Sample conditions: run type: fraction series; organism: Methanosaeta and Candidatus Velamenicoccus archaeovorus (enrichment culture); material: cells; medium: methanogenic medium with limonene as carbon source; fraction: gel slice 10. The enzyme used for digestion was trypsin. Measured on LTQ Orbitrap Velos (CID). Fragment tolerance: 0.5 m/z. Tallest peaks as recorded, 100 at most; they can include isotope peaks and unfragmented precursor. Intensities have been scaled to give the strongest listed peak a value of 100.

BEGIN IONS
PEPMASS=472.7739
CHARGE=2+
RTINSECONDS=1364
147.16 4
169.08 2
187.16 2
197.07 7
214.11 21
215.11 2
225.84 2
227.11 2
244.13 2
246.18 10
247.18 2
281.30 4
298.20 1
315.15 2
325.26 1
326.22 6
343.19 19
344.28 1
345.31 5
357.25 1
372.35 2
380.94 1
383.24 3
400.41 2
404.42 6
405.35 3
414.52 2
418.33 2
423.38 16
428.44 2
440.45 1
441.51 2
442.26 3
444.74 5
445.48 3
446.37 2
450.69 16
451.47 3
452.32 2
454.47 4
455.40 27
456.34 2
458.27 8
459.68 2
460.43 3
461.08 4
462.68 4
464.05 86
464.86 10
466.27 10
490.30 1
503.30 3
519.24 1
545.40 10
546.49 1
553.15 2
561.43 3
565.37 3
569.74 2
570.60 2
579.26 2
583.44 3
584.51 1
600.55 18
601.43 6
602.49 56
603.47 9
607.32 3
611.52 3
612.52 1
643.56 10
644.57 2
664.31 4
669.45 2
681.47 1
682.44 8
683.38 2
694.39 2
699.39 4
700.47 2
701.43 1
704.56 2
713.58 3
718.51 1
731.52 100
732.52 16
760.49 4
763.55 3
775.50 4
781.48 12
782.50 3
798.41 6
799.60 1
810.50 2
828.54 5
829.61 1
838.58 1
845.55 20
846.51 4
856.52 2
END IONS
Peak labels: 147.16 [y1 +K] | 246.18 [y2 +V] | 345.31 [y3 +V] | 458.27 [y4 +L] | 545.40 [y5 +S] | 602.49 [y6 +G] | 731.52 [y7 +E] | 845.55 [y8 +N] | 423.38 [y8^2] | 214.11 [b2 +VN] | 343.19 [b3 +E] | 400.41 [b4 +G] | 600.55 [b6 +SL] | 699.39 [b7 +V] | 798.41 [b8 +V] | 828.54 [y8-17] | 197.07 [b2-17] | 326.22 [b3-17] | 383.24 [b4-17] | 583.44 [b6-17] | 682.44 [b7-17] | 781.48 [b8-17] | 464.05 [precursor-18^2] | 546.49 [y5 M+1] | 584.51 [b6-17 M+1] | 601.43 [b6 M+1] | 603.47 [y6 M+1] | 683.38 [b7-17 M+1] | 700.47 [b7 M+1] | 732.52 [y7 M+1] | 782.50 [b8-17 M+1] | 799.60 [b8 M+1] | 829.61 [y8-17 M+1] | 846.51 [y8 M+1]
Candidate peptides: {"VNEGSLVVK": "confident"}
Formula: C41H73N11O14; Mass error: -0.6 ppm; Backbone bonds with an ion: 8 of 8; Precursor neutral mass: 943.533 Da